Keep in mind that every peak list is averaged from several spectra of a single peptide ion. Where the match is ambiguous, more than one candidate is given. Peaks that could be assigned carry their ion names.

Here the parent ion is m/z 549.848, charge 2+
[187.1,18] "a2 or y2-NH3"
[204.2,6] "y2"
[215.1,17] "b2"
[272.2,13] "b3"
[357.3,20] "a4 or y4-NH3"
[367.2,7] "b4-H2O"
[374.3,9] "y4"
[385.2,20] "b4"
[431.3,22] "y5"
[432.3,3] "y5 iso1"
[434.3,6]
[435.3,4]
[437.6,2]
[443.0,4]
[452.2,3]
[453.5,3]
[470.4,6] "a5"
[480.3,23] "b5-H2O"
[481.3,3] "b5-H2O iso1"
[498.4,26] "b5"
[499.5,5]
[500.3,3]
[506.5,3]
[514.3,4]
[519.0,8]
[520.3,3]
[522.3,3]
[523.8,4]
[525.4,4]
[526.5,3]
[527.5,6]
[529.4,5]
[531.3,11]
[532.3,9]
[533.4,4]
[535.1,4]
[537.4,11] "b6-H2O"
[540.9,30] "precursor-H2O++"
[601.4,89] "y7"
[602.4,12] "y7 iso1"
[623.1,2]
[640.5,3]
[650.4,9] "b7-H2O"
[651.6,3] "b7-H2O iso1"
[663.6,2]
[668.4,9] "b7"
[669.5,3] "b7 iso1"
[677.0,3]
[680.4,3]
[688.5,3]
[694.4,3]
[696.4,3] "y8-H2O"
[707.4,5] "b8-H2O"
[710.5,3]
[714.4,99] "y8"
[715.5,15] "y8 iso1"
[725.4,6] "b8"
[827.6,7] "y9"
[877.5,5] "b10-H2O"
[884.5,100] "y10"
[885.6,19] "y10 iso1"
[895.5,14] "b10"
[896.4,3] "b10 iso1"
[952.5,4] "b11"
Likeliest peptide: TLGILGLGGIGK, 99%
Elemental formula: C50H91N13O14 | Calculated mass: 1097.6808 Da | Intensity explained: 84% | From protein: Putative 2-hydroxyacid dehydrogenase UNK4.10 (SPAC2E11.10, O14075) | Protein positions: 158-169 | Protein's organism: Schizosaccharomyces pombe | Order not shown by the fragments: T1-L2, G6-L7, G9-I10

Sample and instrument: The specimen is from Schizosaccharomyces pombe. Fragmented using CID. Expect fragment mass errors of up to 0.5 m/z.